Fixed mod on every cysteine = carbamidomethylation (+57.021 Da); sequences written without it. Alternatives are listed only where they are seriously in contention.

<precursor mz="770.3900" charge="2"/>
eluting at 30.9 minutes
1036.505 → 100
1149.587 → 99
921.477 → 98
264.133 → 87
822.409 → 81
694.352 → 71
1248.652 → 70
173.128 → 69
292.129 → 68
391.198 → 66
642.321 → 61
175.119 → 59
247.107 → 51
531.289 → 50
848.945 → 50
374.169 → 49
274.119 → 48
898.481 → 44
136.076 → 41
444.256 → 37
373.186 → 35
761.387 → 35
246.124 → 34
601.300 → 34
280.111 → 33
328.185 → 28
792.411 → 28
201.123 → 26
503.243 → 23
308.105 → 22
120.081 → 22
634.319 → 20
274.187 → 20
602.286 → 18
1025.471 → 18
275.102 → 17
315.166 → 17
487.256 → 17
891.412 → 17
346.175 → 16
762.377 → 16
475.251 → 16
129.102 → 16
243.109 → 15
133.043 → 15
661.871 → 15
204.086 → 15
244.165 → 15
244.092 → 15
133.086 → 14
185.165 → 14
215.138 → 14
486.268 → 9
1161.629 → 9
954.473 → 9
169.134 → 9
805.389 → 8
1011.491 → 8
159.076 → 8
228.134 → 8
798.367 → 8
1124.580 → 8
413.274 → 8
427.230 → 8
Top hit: QYVLDVQYSPTAR
Estimated confidence: 90%
Other possibilities: nothing close
Chemical formula: C69H106N18O22
Precursor mass error: -4.8 ppm
Bonds covered: 9 of 12
Protein: Cell adhesion molecule 4 (CADM4, Q8NFZ8)
Residues: 215-227
Protein's organism: Homo sapiens
Measured neutral mass: 1538.765 Da
Stretches of unproven order: Q1-Y2, P10-A12
Fragment ions: 136.08 immonium Y, 175.12 y1, 228.13 internal VQ, 264.13 a2, 274.12 b2-H2O, 275.10 b2-NH3, 292.13 b2, 328.19 internal VLD, 373.19 b3-H2O, 374.17 b3-NH3, 391.20 b3, 427.23 y4-NH3, 444.26 y4, 486.27 b4-H2O, 487.26 b4-NH3, 531.29 y5, 601.30 b5-H2O, 602.29 b5-NH3, 694.35 y6, 761.39 prec-H2O++, 805.39 y7-NH3, 822.41 y7, 921.48 y8, 1036.51 y9, 1149.59 y10, 1248.65 y11

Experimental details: Sample origin: Homo sapiens. The sample: material: urine; clinical group: healthy; extract: protein fraction (ultrafiltration retentate, digested); fraction: fraction 3-5; method: LC-MS/MS, Q Exactive. Fragmentation by HCD.